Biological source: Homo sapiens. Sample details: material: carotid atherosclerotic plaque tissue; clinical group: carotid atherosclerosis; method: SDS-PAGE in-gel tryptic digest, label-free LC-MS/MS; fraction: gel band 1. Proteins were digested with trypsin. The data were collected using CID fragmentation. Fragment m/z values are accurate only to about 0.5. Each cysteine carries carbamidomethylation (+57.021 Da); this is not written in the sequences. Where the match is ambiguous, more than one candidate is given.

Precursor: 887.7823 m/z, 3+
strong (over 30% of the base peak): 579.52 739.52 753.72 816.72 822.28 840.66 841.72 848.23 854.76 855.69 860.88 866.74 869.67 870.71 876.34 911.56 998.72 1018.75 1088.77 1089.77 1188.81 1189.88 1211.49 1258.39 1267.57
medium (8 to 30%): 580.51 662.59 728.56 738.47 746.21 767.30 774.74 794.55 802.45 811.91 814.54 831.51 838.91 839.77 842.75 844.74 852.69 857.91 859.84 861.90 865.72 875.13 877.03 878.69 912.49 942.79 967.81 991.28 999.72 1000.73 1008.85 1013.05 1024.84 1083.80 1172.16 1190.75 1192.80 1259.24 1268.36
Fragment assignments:
579.52 y5
728.56 b6
739.52 y6
840.66 y7
841.72 b7
842.75 b7 isotope
860.88 y15²⁺
876.34 b15²⁺
911.56 y8 or b16²⁺
942.79 b8
967.81 y17²⁺
998.72 y9
999.72 y9 isotope
1088.77 y19²⁺
1188.81 b10
1258.39 b22²⁺
1267.57 y22²⁺
Best match: KIEDELITFVCE(me)TASATCPVVHK
Probability: 85%
Alternative assignments: another sequence or form (confidence 15%)
Chemical formula: C116H189N29O38S2; Theoretical neutral mass: 2660.3190 Da; Mass error: +2.3 ppm; Bonds covered: 12 of 22; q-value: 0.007; Species: Homo sapiens; Precursor neutral mass: 2660.325 Da; Residues whose order the peaks leave open: I2-D4, E5-L6, F9-V10, C11-A14, P19-H22